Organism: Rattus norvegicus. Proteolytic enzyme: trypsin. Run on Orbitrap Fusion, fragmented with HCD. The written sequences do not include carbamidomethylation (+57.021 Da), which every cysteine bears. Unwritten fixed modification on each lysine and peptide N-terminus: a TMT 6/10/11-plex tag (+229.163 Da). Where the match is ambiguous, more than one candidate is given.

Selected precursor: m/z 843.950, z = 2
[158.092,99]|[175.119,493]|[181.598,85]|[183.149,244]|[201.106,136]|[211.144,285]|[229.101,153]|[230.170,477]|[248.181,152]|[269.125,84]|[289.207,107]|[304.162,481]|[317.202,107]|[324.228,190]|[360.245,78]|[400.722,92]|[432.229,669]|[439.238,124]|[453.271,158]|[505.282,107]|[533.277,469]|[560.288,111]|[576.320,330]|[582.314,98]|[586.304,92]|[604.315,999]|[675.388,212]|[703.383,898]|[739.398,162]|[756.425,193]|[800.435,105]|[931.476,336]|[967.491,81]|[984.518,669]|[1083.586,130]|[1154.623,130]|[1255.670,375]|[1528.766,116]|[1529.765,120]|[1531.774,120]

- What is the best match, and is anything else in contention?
  1) SDTAVPMPLLEER 99%

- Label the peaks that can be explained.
  y1	175.12
y2	304.16
y6	756.43
y8	984.52
y9	1083.59
y10	1154.62
y11	1255.67
b1	317.20
b2	432.23
b3	533.28
b4	604.32
b5	703.38
b6	800.44
b7	931.48
y1-NH3	158.09
y6-NH3	739.40
y8-NH3	967.49
b4-H2O	586.30
a1	289.21
a3	505.28
a4	576.32
a5	675.39
PL-CO internal	183.15
PM-CO internal	201.11
PL internal	211.14
PM internal	229.10
PLL internal	324.23
PMPL internal	439.24
PLLE internal	453.27
PLLEE internal	582.31
whole tag	230.17